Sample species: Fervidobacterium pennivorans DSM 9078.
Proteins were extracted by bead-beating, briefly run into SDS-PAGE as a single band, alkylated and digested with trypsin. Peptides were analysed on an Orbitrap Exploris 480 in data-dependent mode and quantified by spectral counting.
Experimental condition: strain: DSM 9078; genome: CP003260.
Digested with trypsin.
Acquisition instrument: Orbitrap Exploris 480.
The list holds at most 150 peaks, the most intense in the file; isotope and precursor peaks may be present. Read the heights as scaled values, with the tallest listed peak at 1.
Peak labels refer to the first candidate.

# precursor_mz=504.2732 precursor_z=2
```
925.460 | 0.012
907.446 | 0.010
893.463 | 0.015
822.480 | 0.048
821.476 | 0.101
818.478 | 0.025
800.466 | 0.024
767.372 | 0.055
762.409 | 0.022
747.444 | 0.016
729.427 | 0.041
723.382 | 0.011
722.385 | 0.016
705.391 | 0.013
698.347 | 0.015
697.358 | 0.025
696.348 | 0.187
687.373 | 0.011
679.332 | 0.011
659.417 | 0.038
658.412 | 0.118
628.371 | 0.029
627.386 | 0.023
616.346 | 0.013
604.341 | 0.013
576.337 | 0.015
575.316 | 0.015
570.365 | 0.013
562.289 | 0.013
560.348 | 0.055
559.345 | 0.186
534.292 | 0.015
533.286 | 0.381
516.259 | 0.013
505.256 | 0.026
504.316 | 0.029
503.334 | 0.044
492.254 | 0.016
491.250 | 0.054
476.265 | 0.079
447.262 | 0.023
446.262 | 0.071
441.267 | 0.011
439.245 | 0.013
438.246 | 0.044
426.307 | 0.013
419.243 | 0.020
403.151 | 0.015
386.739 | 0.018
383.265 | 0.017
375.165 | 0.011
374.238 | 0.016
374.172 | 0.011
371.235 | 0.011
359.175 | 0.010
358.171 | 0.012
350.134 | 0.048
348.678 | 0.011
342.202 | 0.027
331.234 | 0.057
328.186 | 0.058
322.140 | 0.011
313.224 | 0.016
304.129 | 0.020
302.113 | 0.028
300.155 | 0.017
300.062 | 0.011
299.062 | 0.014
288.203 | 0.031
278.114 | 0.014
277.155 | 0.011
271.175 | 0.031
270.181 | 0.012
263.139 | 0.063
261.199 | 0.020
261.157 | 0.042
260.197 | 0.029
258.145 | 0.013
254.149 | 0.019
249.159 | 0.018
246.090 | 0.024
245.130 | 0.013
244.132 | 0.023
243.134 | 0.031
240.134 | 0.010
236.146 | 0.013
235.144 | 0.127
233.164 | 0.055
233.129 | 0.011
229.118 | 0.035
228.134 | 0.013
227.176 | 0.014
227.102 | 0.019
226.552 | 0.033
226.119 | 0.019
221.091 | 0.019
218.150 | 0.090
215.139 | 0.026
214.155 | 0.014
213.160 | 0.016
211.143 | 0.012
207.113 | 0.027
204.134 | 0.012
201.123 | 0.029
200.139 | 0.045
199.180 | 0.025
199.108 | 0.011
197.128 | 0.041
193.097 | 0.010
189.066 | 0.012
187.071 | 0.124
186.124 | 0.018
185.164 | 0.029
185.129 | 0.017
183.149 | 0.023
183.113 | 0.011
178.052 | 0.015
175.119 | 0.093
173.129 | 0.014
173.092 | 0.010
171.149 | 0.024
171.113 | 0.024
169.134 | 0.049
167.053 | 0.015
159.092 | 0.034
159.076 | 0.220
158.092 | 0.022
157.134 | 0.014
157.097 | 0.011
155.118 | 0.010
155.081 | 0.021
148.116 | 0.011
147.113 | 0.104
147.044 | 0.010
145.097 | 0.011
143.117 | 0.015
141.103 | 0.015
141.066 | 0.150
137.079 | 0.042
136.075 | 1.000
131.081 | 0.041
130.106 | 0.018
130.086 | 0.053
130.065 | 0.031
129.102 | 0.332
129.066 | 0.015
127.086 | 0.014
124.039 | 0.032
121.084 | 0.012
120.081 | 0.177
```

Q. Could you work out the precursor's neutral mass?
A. From (m/z − 1.00728) × 2 we get 1006.532 Da.

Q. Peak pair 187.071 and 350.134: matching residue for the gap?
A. Delta = 163.063; match: tyrosine (Y) (residue mass 163.063).

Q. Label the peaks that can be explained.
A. 147.113 -> y1, 218.150 -> y2, 331.234 -> y3, 446.262 -> y4, 559.345 -> y5, 658.412 -> y6, 821.476 -> y7, 187.071 -> b2, 350.134 -> b3, 562.289 -> b5, 129.102 -> y1-H2O, 130.086 -> y1-NH3, 200.139 -> y2-H2O, 201.123 -> y2-NH3, 313.224 -> y3-H2O, 159.076 -> a2, 322.140 -> a3, 534.292 -> a5, 300.155 -> int. DIA, 328.186 -> int. VID, 342.202 -> int. IDI, 441.267 -> int. VIDI, 491.250 -> int. YVID, 136.075 -> immonium Y, 130.106 -> y1-H2O M+1, 137.079 -> immonium Y M+1, 148.116 -> y1 M+1, 447.262 -> y4 M+1, 492.254 -> int. YVID M+1, 560.348 -> y5 M+1, 659.417 -> y6 M+1, 822.480 -> y7 M+1

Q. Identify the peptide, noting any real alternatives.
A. GEYVIDIAK
Confidence: 0.99

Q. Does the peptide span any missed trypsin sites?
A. Count: 0.